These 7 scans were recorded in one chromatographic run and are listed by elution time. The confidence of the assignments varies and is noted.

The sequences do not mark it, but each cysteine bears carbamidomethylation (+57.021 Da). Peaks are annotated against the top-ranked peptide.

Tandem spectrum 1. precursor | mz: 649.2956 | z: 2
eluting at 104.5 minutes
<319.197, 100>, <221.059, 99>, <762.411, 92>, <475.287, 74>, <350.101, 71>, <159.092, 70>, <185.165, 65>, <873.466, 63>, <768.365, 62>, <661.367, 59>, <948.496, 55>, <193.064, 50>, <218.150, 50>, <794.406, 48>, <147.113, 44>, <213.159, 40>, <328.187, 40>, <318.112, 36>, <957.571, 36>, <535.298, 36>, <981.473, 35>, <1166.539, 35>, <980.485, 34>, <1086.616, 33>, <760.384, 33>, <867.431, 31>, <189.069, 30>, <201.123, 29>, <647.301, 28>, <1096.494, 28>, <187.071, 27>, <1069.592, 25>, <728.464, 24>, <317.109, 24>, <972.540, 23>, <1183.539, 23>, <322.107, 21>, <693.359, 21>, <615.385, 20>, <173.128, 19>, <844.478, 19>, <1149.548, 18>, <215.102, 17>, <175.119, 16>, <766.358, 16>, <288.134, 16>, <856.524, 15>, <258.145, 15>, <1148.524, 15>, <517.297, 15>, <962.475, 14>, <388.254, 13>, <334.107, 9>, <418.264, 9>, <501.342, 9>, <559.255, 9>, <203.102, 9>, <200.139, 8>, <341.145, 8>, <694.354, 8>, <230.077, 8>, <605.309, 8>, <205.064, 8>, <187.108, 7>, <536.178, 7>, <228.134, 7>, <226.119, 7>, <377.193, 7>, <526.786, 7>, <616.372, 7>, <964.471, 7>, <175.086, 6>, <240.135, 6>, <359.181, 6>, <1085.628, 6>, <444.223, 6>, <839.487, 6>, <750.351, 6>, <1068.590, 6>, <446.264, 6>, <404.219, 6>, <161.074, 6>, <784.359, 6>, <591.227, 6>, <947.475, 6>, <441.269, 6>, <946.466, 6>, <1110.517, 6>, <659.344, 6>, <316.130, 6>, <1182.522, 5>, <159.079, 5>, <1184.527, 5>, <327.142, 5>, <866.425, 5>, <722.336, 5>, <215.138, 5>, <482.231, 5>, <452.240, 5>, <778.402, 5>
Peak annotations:
147.113,y_1
218.150,y_2
319.197,y_3
418.264,y_4
475.287,y_5
661.367,y_6
762.411,y_7
980.485,y_8
1166.539,y_10
189.069,b_2
318.112,b_3
536.178,b_4
200.139,y_2-H2O
201.123,y_2-NH3
962.475,y_8-H2O
482.231,y_8-NH3 2+
1148.524,y_10-H2O
161.074,a_2
240.135,int. GVT-H2O
258.145,int. GVT
444.223,int. TWGV
159.092,immonium W
Leading candidate: MGEW[+31.9898]TWGVTAK, 75%; else MGEWTW[+31.9898]GVTAK, 5%
Positional isomers that this scan does not fully resolve.
Precursor neutral mass: 1296.577 Da

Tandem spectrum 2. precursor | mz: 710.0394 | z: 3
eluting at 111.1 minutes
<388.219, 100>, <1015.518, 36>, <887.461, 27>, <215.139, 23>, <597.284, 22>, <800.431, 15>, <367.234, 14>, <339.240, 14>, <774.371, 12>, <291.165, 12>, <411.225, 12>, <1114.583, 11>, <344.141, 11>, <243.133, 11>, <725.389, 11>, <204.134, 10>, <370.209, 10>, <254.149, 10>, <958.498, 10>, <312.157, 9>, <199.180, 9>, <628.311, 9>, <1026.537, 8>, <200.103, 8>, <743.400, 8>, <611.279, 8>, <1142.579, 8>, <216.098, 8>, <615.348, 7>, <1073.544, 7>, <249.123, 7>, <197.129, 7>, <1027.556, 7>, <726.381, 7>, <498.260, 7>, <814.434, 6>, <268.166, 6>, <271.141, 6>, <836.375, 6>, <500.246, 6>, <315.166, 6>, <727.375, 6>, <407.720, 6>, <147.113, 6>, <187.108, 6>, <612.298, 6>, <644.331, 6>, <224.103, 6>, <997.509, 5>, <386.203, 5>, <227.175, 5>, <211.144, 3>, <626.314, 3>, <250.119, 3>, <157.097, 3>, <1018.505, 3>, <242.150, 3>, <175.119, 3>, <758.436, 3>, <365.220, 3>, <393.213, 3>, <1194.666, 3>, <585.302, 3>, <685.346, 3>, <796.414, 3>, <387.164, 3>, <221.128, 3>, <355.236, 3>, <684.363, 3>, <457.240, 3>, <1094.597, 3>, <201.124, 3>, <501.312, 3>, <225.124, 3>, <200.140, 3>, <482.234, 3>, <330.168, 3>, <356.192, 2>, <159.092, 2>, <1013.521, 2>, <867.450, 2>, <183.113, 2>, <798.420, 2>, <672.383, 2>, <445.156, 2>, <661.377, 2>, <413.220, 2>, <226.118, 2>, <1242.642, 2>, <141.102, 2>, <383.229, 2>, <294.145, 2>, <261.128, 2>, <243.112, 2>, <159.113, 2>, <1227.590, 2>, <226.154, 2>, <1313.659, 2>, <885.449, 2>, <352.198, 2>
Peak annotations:
147.113,y_1
204.134,y_2
291.165,y_3
388.219,y_4
501.312,y_5
615.348,y_6
800.431,y_8
887.461,y_9
958.498,y_10
1015.518,y_11
1114.583,y_12
1242.642,y_13
1313.659,y_14
243.133,b_2
330.168,b_3
644.331,b_6
743.400,b_7
814.434,b_8
1013.521,b_10
187.108,y_2-NH3
370.209,y_4-H2O
242.150,y_5-H2O 2+
997.509,y_11-H2O
225.124,b_2-H2O
312.157,b_3-H2O
411.225,b_4-H2O
498.260,b_5-H2O
626.314,b_6-H2O
725.389,b_7-H2O
726.381,b_7-NH3
796.414,b_8-H2O
867.450,b_9-H2O
1094.597,b_11-H2O
215.139,a_2
157.097,int. VG
183.113,int. IS-H2O
200.103,int. AQ
201.124,int. IS
211.144,int. IP
216.098,int. SQ
271.141,int. AAQ
315.166,int. VSQ
356.192,int. QNI
386.203,int. SQVA
387.164,int. SGQN
Leading candidate: EISVSQVAAQVGASGQNIPSGK at M+1, 99%
Intensity explained: 61%
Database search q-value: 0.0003
Precursor neutral mass: 2127.096 Da (M+1 peak)

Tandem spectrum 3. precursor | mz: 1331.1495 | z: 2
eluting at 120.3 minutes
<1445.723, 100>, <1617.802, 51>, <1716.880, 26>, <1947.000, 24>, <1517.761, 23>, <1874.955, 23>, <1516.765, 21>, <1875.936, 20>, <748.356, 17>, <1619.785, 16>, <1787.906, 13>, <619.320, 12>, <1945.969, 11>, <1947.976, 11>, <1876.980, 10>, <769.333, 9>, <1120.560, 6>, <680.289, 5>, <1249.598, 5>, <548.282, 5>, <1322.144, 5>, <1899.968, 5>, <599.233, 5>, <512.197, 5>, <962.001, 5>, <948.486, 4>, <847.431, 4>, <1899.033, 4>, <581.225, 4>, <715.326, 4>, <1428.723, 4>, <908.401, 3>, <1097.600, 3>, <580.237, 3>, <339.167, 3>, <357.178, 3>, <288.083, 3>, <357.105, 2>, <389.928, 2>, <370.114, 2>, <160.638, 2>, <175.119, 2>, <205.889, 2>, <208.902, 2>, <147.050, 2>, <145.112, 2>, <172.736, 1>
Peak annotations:
175.119,y_1
548.282,y_5
619.320,y_6
748.356,y_7
847.431,y_8
948.486,y_9
1120.560,y_11
1249.598,y_12
1445.723,y_14
1516.765,y_15
1617.802,y_16
1716.880,y_17
1787.906,y_18
1874.955,y_19
1945.969,y_20
357.178,b_3
715.326,b_7
1428.723,y_14-NH3
339.167,b_3-H2O
512.197,b_5-NH3
599.233,b_6-NH3
769.333,b_8-NH3
1322.144,precursor-NH3 2+
288.083,int. DGD
1517.761,y_15 isotope
Leading candidate: QIDGDSVASAVTAPVETATVEAGTNTR at M+1, 99%
Intensity explained: 73%
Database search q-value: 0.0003
Precursor neutral mass: 2660.284 Da (M+1 peak)

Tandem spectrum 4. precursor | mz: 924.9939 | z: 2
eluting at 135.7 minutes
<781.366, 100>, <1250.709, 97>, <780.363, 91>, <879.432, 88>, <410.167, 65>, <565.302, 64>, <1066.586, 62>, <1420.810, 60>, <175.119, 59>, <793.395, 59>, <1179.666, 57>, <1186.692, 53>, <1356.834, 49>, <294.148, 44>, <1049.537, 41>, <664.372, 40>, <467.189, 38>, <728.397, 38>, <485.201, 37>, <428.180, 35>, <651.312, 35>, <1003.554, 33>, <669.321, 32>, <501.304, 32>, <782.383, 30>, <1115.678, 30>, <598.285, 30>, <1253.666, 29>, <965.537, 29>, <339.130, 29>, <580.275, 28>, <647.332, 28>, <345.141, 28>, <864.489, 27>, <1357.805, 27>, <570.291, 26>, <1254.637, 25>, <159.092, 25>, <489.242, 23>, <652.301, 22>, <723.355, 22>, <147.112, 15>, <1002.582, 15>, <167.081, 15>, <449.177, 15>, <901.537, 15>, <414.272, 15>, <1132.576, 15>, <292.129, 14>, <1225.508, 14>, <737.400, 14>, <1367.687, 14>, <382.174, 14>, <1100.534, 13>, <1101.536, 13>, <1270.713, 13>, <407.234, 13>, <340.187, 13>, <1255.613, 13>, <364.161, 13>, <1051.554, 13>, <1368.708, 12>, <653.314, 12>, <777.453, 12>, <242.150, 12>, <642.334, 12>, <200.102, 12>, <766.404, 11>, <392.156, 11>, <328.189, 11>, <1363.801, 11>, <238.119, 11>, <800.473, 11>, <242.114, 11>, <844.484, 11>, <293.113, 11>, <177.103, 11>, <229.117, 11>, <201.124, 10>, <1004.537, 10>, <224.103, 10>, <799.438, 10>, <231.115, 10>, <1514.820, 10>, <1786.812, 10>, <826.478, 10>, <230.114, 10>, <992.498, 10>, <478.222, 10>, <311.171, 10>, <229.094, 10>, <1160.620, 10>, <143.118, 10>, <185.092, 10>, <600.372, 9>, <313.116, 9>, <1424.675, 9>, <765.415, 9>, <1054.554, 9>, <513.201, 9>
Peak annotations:
147.112,y_1
294.148,y_2
407.234,y_3
565.302,y_5
664.372,y_6
777.453,y_7
864.489,y_8
965.537,y_9
1066.586,y_10
1179.666,y_11
1250.709,y_12
1363.801,y_13
1420.810,y_14
428.180,b_5
485.201,b_6
598.285,b_7
669.321,b_8
414.272,y_4-CH4SO
501.304,y_5-CH4SO
600.372,y_6-CH4SO
901.537,y_9-CH4SO
1002.582,y_10-CH4SO
1115.678,y_11-CH4SO
339.130,b_4-H2O
410.167,b_5-H2O
467.189,b_6-H2O
580.275,b_7-H2O
651.312,b_8-H2O
242.114,a_3
570.291,a_7
242.150,int. AGI
Leading candidate: DGPSAGIALTTSIVSAIM[+15.9949]K at M+1, 99%
Intensity explained: 42%
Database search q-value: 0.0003
Precursor neutral mass: 1847.973 Da (M+1 peak)

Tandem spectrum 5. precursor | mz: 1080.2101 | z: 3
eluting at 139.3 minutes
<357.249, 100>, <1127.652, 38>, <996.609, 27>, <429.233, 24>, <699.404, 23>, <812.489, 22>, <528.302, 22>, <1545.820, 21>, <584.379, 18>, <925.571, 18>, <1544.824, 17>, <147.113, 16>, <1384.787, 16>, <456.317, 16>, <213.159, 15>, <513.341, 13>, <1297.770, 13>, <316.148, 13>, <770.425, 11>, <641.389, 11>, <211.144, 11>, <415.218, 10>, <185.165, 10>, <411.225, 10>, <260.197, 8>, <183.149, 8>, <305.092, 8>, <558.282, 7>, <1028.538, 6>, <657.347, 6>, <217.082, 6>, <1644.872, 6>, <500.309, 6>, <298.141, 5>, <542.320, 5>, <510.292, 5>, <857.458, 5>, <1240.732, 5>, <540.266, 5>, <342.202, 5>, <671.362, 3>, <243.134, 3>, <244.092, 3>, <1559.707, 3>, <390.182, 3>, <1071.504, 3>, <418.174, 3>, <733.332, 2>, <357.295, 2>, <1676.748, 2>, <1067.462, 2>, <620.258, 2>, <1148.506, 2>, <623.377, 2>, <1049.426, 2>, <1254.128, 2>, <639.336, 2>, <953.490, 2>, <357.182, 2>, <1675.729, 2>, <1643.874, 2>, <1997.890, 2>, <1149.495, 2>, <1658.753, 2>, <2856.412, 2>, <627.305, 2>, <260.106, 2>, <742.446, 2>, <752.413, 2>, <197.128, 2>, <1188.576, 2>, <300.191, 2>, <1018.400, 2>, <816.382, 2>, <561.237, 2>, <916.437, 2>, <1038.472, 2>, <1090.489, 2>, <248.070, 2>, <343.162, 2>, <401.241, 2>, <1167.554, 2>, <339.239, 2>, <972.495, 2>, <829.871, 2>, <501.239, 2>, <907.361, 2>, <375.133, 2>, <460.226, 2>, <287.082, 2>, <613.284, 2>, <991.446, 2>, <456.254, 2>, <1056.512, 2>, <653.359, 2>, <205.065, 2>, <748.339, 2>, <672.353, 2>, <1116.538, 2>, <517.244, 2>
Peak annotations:
147.113,y_1
260.197,y_2
357.249,y_3
456.317,y_4
513.341,y_5
584.379,y_6
699.404,y_7
812.489,y_8
925.571,y_9
996.609,y_10
1127.652,y_11
1240.732,y_12
1297.770,y_13
1384.787,y_14
1544.824,y_15
1643.874,y_16
213.159,b_2
300.191,b_3
429.233,b_4
528.302,b_5
641.389,b_6
770.425,b_7
857.458,b_8
1028.538,b_10
1997.890,b_20
339.239,y_3-H2O
411.225,b_4-H2O
510.292,b_5-H2O
623.377,b_6-H2O
752.413,b_7-H2O
953.490,b_9-H2O
1676.748,b_17-NH3
185.165,a_2
401.241,a_4
500.309,a_5
183.149,int. PL-CO
197.128,int. VP
205.065,int. M[+15.9949]G
211.144,int. PL
217.082,int. SE
243.134,int. LE
244.092,int. DAG
248.070,int. CS
260.106,int. VC
287.082,int. CSG-H2O
298.141,int. VSE-H2O
305.092,int. CSG
316.148,int. VSE
342.202,int. EVL
343.162,int. DAGV
415.218,int. VSEV
418.174,int. GTVC
1545.820,y_15 isotope
1644.872,y_16 isotope
Leading candidate: IVSEVLESNGSSSM[+15.9949]GTVCSGIMALLDAGVPLK at M+1, 95%
Intensity explained: 85%
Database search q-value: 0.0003
Precursor neutral mass: 3237.608 Da (M+1 peak)

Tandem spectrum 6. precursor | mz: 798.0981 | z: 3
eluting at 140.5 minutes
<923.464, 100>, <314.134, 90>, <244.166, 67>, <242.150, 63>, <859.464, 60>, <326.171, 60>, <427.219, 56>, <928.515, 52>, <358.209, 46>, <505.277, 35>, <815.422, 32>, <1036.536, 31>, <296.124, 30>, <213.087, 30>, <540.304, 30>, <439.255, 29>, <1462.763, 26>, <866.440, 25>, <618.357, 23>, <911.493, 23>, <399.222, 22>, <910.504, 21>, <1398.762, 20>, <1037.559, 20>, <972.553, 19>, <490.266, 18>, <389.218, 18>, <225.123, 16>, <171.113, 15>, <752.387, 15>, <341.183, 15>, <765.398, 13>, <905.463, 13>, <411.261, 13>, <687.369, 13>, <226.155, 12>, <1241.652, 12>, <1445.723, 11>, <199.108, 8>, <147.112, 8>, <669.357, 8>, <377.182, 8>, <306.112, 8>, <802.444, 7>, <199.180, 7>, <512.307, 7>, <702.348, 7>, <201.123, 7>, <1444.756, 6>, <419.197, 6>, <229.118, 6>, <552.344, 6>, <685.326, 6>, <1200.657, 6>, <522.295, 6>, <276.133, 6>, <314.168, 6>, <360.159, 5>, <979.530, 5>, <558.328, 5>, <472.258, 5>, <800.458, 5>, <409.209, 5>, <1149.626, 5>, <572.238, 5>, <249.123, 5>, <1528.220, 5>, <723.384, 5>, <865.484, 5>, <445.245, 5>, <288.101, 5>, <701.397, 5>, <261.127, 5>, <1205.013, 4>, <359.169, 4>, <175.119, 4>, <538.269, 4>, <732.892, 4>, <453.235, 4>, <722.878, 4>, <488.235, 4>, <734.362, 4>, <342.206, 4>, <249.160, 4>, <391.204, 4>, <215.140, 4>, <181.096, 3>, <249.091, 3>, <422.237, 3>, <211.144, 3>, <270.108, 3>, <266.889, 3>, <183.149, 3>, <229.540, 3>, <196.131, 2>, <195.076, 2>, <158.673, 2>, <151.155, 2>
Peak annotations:
147.112,y_1
244.166,y_2
358.209,y_3
505.277,y_4
618.357,y_5
765.398,y_6
866.440,y_7
923.464,y_8
1149.626,y_10
1462.763,y_13
242.150,b_2
389.218,b_3
490.266,b_4
702.348,b_6
815.422,b_7
928.515,b_8
1241.652,b_11
226.155,y_2-H2O
341.183,y_3-NH3
701.397,y_6-CH4SO
802.444,y_7-CH4SO
859.464,y_8-CH4SO
905.463,y_8-H2O
453.235,y_8-H2O 2+
972.553,y_9-CH4SO
1200.657,y_11-CH4SO
1398.762,y_13-CH4SO
1444.756,y_13-H2O
1445.723,y_13-NH3
722.878,y_13-H2O 2+
225.123,b_2-NH3
472.258,b_4-H2O
685.326,b_6-NH3
910.504,b_8-H2O
911.493,b_8-NH3
171.113,int. IG
181.096,int. TP-H2O
183.149,int. LP-CO
199.108,int. TP
201.123,int. DL-CO
211.144,int. LP
213.087,int. PD
229.118,int. DL
249.091,int. TM[+15.9949]
249.123,int. FT
261.127,int. M[+15.9949]I
276.133,int. QF
288.101,int. GTM[+15.9949]-H2O
296.124,int. TPD-H2O
306.112,int. GTM[+15.9949]
314.134,int. TPD
326.171,int. PDL
359.169,int. FNP
377.182,int. QFT
399.222,int. DLIG
419.197,int. IGTM[+15.9949]
427.219,int. TPDL
439.255,int. PDLL
540.304,int. PTDLI
723.384,y_13-H2O 2+ isotope
Leading candidate: IQFTPDLLPTDLIGTM[+15.9949]IFNPK at M+2, 99%
Intensity explained: 84%
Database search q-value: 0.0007
Precursor neutral mass: 2391.272 Da (M+2 peak)

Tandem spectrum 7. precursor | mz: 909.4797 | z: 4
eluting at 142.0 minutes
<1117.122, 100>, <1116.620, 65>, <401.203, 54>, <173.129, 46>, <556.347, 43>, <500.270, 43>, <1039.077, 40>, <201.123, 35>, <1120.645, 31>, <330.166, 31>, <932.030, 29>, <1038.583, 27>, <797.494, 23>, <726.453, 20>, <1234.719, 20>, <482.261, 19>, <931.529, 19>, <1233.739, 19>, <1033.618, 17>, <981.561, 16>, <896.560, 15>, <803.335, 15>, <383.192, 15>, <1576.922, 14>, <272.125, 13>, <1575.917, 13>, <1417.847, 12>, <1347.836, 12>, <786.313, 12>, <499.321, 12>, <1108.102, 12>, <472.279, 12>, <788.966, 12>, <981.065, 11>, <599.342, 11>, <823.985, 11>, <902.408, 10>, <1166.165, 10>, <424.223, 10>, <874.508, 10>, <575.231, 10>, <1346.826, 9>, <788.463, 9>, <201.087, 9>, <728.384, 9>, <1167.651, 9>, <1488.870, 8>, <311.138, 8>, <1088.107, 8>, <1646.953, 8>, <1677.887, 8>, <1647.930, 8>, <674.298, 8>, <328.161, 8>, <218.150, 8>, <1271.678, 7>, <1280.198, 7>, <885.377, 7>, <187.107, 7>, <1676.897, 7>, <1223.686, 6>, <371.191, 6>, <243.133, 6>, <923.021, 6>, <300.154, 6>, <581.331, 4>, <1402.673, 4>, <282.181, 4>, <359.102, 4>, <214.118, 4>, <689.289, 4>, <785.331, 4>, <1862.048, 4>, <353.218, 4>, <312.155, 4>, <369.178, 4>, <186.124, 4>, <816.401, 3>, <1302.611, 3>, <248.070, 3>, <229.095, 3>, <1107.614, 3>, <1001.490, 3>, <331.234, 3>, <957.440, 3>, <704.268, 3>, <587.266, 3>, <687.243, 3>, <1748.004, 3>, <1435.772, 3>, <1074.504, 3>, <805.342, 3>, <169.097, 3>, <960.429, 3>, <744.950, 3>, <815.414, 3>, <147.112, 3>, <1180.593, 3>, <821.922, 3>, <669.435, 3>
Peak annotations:
147.112,y_1
218.150,y_2
331.234,y_3
499.321,y_5
556.347,y_6
669.435,y_7
726.453,y_8
797.494,y_9
896.560,y_10
1033.618,y_11
1120.645,y_12
1233.739,y_13
1346.826,y_14
1417.847,y_15
1488.870,y_16
744.950,y_16 2+
1575.917,y_17
788.463,y_17 2+
1646.953,y_18
823.985,y_18 2+
1748.004,y_19
874.508,y_19 2+
1862.048,y_20
931.529,y_20 2+
981.065,y_21 2+
1038.583,y_22 2+
1088.107,y_23 2+
1116.620,y_24 2+
1166.165,y_25 2+
1280.198,y_27 2+
201.123,b_2
330.166,b_3
401.203,b_4
500.270,b_5
599.342,b_6
728.384,b_7
815.414,b_8
1074.504,b_10
1302.611,b_12
923.021,y_20-NH3 2+
1107.614,y_24-H2O 2+
1108.102,y_24-NH3 2+
1271.678,y_27-NH3 2+
312.155,b_3-H2O
383.192,b_4-H2O
482.261,b_5-H2O
581.331,b_6-H2O
957.440,b_9-H2O
173.129,a_2
472.279,a_5
169.097,int. PA
186.124,int. VN-CO
201.087,int. EA
214.118,int. VN
229.095,int. NN
243.133,int. LE
248.070,int. SC
272.125,int. GVD
282.181,int. PAL
300.154,int. EAV
328.161,int. VNN
353.218,int. PALA
371.191,int. VGVD
788.966,y_17 2+ isotope
932.030,y_20 2+ isotope
981.561,y_21 2+ isotope
1039.077,y_22 2+ isotope
1117.122,y_24 2+ isotope
1347.836,y_14 isotope
1576.922,y_17 isotope
Leading candidate: SLEAVVESCVNNVGVDVNTASAALLSHVAGIGPALAK at M+2, 98%
Intensity explained: 85%
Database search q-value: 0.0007
Precursor neutral mass: 3633.890 Da (M+2 peak)

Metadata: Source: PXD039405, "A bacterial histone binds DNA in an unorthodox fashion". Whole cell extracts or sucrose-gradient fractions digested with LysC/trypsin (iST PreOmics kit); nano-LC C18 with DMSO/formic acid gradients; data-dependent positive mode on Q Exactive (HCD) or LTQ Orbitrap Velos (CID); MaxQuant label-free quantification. Sample details: organism: Bdellovibrio bacteriovorus; material: cells; extract: whole cell extract; method: Q Exactive, HCD, 120 min gradient. Proteolysis: trypsin. MS2 fragmentation method: HCD.